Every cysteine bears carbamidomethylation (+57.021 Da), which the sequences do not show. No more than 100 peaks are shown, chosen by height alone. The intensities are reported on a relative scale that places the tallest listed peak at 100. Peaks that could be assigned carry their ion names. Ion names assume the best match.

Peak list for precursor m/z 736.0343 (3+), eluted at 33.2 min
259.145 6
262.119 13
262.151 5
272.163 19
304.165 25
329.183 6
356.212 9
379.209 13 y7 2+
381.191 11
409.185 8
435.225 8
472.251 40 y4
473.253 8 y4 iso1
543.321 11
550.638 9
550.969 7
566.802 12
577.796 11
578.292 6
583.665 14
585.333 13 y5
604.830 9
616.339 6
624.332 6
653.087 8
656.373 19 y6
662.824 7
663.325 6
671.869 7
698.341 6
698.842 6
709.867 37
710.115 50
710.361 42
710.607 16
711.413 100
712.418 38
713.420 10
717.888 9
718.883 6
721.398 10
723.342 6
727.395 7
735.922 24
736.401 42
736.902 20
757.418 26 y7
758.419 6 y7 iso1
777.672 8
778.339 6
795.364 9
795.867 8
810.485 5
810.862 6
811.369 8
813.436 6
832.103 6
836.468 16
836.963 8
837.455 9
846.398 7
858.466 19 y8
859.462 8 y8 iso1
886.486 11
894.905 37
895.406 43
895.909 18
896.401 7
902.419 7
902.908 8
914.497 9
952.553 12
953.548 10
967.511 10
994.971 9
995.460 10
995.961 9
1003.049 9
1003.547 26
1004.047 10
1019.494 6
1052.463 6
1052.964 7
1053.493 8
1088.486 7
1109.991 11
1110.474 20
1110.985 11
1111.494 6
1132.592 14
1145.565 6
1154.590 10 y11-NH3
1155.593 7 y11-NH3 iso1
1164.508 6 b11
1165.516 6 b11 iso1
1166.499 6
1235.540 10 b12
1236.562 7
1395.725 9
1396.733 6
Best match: ADGLEVTGYEEALTTAIPEAR, probability 90%
Modified residues: none
Formula: C95H152N24O36
Calculated monoisotopic mass: 2205.0801 Da
Precursor error: +0.4 ppm
Intensity explained: 14%
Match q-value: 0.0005
Stretches of unproven order: A1-E11, P18-R21
Probable co-eluting peptide: GFGFIAQDDGGADVFCHHTAIQTDGFR/4 at m/z 735.58, with b3 262.119, b4 409.185, y6 723.342, y10 1145.565

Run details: Sample: Myxococcus xanthus. Sample details: material: cells; treatment: biotin 100 µM and cephalexin 35 µg/ml; time: 4 h; medium: 1% CTT liquid medium; extract: streptavidin enrichment of biotinylated proteins, on-bead tryptic digest. Proteins were digested with trypsin. MS2 spectra: HCD, acquired on Orbitrap Exploris 480.